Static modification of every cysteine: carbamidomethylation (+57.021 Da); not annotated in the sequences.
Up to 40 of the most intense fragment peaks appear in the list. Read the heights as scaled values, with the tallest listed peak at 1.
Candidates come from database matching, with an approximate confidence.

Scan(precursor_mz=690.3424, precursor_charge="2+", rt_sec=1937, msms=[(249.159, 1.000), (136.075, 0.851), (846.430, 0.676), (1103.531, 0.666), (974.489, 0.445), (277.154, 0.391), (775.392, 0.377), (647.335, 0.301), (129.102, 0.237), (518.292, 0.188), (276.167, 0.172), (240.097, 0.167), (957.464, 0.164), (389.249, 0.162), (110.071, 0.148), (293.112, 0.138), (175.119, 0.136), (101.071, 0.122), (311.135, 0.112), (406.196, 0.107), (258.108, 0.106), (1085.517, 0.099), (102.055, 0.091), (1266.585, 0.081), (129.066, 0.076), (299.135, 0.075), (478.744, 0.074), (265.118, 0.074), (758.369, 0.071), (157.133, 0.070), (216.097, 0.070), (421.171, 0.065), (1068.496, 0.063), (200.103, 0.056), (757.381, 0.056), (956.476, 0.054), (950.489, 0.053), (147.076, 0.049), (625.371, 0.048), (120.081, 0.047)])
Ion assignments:
175.119: y1
276.167: y2
389.249: y3
518.292: y4
647.335: y5
775.392: y6
846.430: y7
974.489: y8
1103.531: y9
1266.585: y10
277.154: b2
406.196: b3
757.381: y6-H2O
758.369: y6-NH3
956.476: y8-H2O
957.464: y8-NH3
478.744: y8-H2O^2
1085.517: y9-H2O
249.159: a2
200.103: internal QA
240.097: internal EQ-H2O
258.108: internal EQ
265.118: internal YE-CO
293.112: internal YE
421.171: internal YEQ
101.071: imm. Q
102.055: imm. E
136.075: imm. Y
Possible sequences: {"LYEQAQEEITR": "near certain, 99%"}
Mods: none; Precursor mass error: -1.9 ppm; Intensity explained: 87%; Bond coverage: 10 of 10; Protein: Testis-specific gene 10 protein (TSGA10, Q9BZW7); Protein positions: 67-77; Taxon: Homo sapiens; Observed mass: 1378.670 Da; Stretches of unproven order: none

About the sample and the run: Species of origin: Homo sapiens. Conditions of this sample: material: ejaculated spermatozoa. For these spectra the fragmentation method was HCD.